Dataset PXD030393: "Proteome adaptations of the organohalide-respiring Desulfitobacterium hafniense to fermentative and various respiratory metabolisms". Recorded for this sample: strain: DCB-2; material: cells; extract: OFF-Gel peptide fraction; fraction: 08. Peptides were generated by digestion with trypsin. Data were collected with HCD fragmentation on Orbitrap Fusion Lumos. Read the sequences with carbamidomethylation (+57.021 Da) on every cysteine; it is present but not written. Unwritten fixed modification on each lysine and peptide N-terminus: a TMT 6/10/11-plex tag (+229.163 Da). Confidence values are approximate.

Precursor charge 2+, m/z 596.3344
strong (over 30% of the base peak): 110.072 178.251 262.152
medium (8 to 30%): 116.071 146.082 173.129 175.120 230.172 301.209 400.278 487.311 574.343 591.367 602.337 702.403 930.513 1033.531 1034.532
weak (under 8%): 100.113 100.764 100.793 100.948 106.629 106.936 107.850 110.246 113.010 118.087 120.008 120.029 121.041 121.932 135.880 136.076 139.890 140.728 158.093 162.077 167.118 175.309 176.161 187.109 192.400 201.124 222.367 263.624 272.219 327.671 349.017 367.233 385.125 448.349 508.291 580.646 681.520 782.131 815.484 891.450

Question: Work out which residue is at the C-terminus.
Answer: Arginine, symbol R.

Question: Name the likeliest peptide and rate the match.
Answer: AVSSQIDSR
Reliability: 99%

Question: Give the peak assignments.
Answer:
175.120	y1
262.152	y2
891.450	y8
301.209	b1
400.278	b2
487.311	b3
574.343	b4
702.403	b5
815.484	b6
930.513	b7
158.093	y1-NH3
230.172	whole tag